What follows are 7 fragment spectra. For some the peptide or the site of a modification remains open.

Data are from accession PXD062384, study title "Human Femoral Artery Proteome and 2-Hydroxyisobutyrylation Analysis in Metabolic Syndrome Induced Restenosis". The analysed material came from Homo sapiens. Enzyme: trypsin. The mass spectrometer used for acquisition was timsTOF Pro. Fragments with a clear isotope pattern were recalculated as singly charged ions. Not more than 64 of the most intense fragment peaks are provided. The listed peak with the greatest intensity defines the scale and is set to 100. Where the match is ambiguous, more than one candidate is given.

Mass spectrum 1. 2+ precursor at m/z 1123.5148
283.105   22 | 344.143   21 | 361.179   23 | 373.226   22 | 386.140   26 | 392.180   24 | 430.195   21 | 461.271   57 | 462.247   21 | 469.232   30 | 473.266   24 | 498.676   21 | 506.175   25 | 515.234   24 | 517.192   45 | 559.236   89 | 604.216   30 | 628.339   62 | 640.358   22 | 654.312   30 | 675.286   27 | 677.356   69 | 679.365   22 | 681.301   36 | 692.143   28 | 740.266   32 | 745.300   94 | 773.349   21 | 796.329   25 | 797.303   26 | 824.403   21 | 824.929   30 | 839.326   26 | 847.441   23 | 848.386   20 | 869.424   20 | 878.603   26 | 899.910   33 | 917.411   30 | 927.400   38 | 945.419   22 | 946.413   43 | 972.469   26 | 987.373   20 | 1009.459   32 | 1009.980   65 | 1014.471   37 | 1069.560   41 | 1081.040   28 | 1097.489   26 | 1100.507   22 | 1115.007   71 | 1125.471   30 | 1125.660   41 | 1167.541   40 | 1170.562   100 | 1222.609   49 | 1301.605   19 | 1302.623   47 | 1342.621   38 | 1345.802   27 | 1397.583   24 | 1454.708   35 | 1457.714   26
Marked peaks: b3 (344.143), y4 (461.271), b5 (559.236), y6 (677.356), b7 (745.300), y7 (824.403), y17-NH3^2 (899.910), b9-H2O (927.400), b9 (945.419), y19^2 (1009.459), precursor-NH3^2 (1115.007), y11 (1170.562), y12 (1301.605)
Sequences that fit: {"DLN[Deamidated]SQADSLMTSSAFDTSQVK": "55%", "DLNSQ[Deamidated]ADSLMTSSAFDTSQVK": "30%"}
Organism: Homo sapiens; Neutral mass: 2245.015 Da

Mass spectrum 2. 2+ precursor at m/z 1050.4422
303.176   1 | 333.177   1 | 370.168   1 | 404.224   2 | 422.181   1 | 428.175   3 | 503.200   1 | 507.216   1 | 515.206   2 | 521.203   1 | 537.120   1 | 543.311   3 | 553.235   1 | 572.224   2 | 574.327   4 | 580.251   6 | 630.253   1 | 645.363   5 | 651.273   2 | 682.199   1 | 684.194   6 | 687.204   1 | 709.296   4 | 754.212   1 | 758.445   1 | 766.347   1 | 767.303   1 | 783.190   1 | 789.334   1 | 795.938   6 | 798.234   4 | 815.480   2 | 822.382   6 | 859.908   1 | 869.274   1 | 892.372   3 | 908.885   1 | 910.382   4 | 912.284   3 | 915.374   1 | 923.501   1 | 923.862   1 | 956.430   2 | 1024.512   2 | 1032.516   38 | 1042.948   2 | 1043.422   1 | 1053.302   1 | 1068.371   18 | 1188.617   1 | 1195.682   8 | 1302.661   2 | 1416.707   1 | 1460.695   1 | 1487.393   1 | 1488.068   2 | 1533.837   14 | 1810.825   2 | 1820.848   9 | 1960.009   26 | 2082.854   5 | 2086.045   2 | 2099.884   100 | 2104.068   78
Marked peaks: y3 (422.181), b4 (537.120), y5 (580.251), b5 (684.194), y6 (709.296), b6 (798.234), y7 (822.382), b7 (912.284), y9 (1032.516), b9 (1068.371), y11 (1188.617), y12 (1302.661), y13 (1416.707), y16 (1820.848), precursor (2099.884)
Sequences that fit: {"C[Cysteinyl]GPC[Carbamidomethyl]FNNGVPILEGTSC[Carbamidomethyl]R": "85%"}
Modifications: cysteinylation on C1, carbamidomethylation on C4 and carbamidomethylation on C17; Formula: C84H134N26O29S4; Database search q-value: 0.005; Organism: Homo sapiens; Neutral mass: 2098.870 Da

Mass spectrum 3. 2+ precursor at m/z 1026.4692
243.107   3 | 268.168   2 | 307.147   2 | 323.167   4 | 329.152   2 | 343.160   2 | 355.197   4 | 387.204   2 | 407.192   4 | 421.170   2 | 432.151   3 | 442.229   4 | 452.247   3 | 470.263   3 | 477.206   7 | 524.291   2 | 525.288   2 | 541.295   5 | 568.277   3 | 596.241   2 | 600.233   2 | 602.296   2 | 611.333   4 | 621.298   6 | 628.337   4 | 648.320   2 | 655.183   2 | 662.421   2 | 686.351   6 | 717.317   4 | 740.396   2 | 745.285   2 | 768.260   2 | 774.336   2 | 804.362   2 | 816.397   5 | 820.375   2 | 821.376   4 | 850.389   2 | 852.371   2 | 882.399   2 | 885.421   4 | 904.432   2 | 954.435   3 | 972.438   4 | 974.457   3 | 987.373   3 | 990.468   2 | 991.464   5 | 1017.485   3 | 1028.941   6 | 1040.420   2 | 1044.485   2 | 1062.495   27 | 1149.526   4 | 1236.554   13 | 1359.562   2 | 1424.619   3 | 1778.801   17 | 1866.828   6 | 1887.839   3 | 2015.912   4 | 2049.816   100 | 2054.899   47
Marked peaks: y2 (243.107), internal PVA (268.168), internal SPVA (355.197), b5-H2O (452.247), b5 (470.263), y4 (477.206), b6 (541.295), b7 (628.337), b9 (816.397), y8 (821.376), b10-H2O (885.421), b11-H2O (972.438), b11 (990.468), precursor-H2O^2 (1017.485), y11-H2O (1044.485), y11 (1062.495), y12 (1149.526), y13 (1236.554), y15 (1424.619), y19 (1778.801)
Sequences that fit: {"VSSPVASGMSSPSGGSTVSFSH": "90%"}
Modifications: none; Formula: C85H134N24O33S; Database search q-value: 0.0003; Organism: Homo sapiens; Neutral mass: 2050.924 Da

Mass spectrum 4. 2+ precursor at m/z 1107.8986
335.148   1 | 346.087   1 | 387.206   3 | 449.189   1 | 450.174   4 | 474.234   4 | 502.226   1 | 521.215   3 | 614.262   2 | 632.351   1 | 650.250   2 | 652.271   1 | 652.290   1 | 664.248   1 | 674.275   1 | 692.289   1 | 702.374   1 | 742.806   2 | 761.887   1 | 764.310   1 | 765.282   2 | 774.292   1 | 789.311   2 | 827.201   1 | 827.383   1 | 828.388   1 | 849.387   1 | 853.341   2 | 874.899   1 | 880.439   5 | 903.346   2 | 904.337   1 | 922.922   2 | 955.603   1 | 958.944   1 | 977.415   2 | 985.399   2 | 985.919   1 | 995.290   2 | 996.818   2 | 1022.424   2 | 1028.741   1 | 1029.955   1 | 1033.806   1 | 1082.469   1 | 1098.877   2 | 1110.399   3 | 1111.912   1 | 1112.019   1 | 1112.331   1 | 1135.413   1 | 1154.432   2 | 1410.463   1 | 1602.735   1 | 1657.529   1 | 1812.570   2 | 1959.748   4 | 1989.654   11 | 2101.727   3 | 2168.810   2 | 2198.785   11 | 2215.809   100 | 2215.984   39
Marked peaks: y2 (335.148), b3 (387.206), y3 (450.174), a4 (474.234), b4 (502.226), y4 (521.215), y5 (650.250), b6 (674.275), y6 (765.282), b8 (903.346), precursor-H2O^2 (1098.877), y10-NH3 (1135.413), y12-NH3 (1410.463), y18 (2101.727)
Sequences that fit: {"LLC[Carbamidomethyl]N[Deamidated]GDNDC[Carbamidomethyl]GDQSDEAN[Deamidated]C[Carbamidomethyl]R": "85%"}
Modifications: carbamidomethylation on C3, deamidation on N4, carbamidomethylation on C9, deamidation on N17 and carbamidomethylation on C18; Formula: C81H127N27O40S3; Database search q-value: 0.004; Organism: Homo sapiens; Neutral mass: 2213.783 Da

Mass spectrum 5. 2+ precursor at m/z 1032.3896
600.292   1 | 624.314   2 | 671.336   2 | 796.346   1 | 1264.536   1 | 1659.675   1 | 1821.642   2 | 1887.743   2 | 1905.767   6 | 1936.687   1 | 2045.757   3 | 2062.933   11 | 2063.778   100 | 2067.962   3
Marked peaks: y5 (624.314), y15 (1821.642), precursor (2063.778)
Sequences that fit: {"IEGDEEMHC[Carbamidomethyl]SDDGFWSK plus a sodium ion in place of a proton (+21.982 Da), site not determined": "40%"}
Neutral mass: 2062.765 Da

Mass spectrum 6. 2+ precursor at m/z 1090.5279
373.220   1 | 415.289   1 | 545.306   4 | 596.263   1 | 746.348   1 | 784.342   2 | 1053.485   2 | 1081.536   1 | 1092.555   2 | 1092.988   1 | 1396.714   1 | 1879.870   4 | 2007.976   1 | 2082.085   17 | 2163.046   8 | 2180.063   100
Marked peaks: y3 (373.220), b5 (545.306), y6 (784.342), y9 (1053.485), precursor-H2O^2 (1081.536), b14 (1396.714), y17 (1879.870), y18 (2007.976), precursor (2180.063)
Sequences that fit: {"TAKPFPGSVNQPATPFS[Phospho]PTR": "85%"}
Modifications: phosphorylation on S17; Formula: C95H147N26O31P; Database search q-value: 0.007; Organism: Homo sapiens; Neutral mass: 2179.041 Da

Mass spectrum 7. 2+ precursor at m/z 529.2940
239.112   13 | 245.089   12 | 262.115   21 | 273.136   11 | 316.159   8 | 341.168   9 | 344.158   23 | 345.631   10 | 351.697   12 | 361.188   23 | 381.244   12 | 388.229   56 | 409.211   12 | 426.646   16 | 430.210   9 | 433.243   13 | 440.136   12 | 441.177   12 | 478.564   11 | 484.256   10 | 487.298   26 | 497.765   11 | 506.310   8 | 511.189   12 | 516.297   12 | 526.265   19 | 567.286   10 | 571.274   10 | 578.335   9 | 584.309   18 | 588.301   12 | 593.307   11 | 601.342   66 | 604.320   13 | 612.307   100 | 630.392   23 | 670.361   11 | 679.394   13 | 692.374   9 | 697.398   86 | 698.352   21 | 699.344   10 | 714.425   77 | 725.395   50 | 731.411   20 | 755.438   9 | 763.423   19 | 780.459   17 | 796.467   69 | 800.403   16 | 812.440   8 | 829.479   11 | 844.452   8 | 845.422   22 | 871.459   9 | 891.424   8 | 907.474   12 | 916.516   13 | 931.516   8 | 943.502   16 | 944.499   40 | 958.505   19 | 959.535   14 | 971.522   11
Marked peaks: b2-NH3 (245.089), b2 (262.115), b3-NH3 (344.158), b3 (361.188), y3 (388.229), y4 (487.298), y5-NH3 (567.286), y5 (584.309), b6 (670.361), y6 (697.398), y7 (796.467)
Sequences that fit: {"NFVIN[Ammonia-loss]VVNR": "60%"}
Neutral mass: 1056.573 Da